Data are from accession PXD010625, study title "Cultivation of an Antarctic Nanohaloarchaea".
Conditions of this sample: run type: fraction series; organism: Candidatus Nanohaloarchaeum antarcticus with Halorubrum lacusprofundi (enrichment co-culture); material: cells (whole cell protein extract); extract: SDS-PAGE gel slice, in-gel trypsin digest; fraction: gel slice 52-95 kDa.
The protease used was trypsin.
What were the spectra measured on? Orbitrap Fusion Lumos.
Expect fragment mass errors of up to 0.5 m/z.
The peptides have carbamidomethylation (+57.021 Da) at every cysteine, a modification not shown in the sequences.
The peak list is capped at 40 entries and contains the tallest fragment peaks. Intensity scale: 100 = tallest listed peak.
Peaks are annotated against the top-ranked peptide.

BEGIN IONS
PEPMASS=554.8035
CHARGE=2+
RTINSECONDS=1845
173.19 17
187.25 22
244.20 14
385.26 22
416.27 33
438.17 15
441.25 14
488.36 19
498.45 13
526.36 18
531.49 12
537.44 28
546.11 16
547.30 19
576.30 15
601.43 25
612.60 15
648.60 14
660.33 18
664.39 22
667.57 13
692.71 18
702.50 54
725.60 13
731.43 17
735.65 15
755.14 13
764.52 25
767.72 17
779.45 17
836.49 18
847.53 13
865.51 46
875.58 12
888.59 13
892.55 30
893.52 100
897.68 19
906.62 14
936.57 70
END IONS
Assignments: 173.19 -> b2, 244.20 -> b3, 488.36 -> y4, 546.11 -> parent-H2O^2+, 601.43 -> y5, 664.39 -> a7, 702.50 -> y6, 847.53 -> y7-H2O, 865.51 -> y7, 936.57 -> y8
ID: TAAYTLALER (secure)
Error: +0.0 ppm; Stretches of unproven order: T1-A2, A7-R10